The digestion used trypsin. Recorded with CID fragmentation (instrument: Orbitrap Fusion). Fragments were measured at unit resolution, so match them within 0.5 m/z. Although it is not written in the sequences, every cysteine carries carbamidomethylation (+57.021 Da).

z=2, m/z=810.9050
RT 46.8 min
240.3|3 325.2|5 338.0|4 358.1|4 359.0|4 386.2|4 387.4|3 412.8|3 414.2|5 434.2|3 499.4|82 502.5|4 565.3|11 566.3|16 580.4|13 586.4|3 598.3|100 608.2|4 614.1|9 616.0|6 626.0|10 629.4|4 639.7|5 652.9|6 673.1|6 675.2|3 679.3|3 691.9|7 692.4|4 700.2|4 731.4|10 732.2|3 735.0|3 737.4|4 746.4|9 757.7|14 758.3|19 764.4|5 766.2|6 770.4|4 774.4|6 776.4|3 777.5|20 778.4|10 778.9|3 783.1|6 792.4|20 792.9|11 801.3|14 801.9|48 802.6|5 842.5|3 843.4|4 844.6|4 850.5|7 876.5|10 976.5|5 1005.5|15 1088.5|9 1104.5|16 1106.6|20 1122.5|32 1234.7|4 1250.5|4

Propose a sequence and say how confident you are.
EEQKTEVYDPAAIK
Est. probability: 99%
Competing matches: nothing close

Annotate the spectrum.
499.4 is y5, 598.3 is b5-H2O, 746.4 is y13²⁺, 777.5 is y7, 778.4 is y7+i, 801.9 is p-H2O²⁺, 876.5 is y8, 1005.5 is y9, 1104.5 is b9-H2O, 1106.6 is y10, 1122.5 is b9, 1234.7 is y11

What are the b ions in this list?
b9.